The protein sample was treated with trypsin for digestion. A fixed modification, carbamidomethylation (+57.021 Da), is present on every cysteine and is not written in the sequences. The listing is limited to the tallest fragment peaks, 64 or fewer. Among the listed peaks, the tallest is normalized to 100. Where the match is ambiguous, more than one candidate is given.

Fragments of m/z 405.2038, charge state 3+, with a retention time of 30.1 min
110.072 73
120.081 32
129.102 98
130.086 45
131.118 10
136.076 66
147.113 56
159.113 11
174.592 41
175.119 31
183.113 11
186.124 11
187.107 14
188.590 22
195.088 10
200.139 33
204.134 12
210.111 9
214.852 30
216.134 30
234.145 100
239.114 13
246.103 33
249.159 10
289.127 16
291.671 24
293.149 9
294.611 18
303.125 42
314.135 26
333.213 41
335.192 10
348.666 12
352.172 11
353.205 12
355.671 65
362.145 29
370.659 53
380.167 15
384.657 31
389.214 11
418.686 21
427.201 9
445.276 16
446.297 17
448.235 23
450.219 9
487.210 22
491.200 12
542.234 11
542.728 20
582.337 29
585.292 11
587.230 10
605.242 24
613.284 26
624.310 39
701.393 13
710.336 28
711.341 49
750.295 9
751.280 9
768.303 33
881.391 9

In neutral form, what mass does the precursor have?
1212.590 Da, where the mass equals 3 times (m/z − 1.00728).

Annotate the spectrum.
y1 at 147.113 | y2 at 234.145 | y3 at 333.213 | y4 at 446.297 | b2 at 239.114 | b3(2+) at 188.590 | b4 at 491.200 | b4(2+) at 246.103 | b5 at 605.242 | b5(2+) at 303.125 | b6 at 768.303 | b6(2+) at 384.657 | b7 at 881.391 | y1-H2O at 129.102 | y1-NH3 at 130.086 | y2-H2O at 216.134 | b5-H2O at 587.230 | b5-NH3(2+) at 294.611 | b6-H2O at 750.295 | b6-NH3 at 751.280 | int. VS-CO at 159.113 | int. VS at 187.107 | Imm-H at 110.072 | Imm-Y at 136.076

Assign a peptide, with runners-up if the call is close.
HTHDNYIVSK 0.99

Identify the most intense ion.
m/z 234.145 is assigned as y2, that is, the last 2 residues (SK), charge 1+.

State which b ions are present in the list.
b2, b3, b4, b5, b6 and b7.